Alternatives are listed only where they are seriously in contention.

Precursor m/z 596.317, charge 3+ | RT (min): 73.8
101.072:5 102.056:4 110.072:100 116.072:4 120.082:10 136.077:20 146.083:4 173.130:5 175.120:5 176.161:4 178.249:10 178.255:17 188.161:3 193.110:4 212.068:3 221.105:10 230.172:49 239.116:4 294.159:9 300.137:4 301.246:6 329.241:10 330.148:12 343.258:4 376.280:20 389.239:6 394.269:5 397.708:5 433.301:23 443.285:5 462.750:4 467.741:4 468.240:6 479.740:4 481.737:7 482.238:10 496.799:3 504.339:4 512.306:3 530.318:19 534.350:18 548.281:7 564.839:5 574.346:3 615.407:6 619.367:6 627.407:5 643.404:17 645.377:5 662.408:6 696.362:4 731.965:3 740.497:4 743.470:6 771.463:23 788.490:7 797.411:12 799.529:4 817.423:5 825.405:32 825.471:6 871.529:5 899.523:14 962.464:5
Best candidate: [+229.1629]-FW[+31.9898]TEHYQTGK[+229.1629]
Chance of being right: 0.85
Molecular formula: C77[13C]8H121N17[15N]2O23
Calculated monoisotopic mass: 1785.9092 Da
Share of listed intensity explained: 51%
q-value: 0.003
Source protein: Transcriptional regulator, AraC family (Dhaf_0011, B8FXX5)
Measured neutral mass: 1785.929 Da
Residues the ladder does not order: F1-T3
Fragment assignments: 110.072: imm. H; 230.172: whole tag; 825.405: b4; 433.301: y2; 136.077: imm. Y; 376.280: y1; 534.350: y3; 797.411: a4; 120.082: imm. F; 481.737: b5++; 825.471: y5; 662.408: y4; 645.377: y4-NH3; 101.072: imm. Q; 962.464: b5; 696.362: b3; 102.056: imm. E

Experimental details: This sample is of Desulfitobacterium hafniense DCB-2 origin. Experimental condition: strain: DCB-2; material: cells; extract: OFF-Gel peptide fraction; fraction: 09. Digested with trypsin. Instrument: Orbitrap Fusion Lumos (fragmentation by HCD).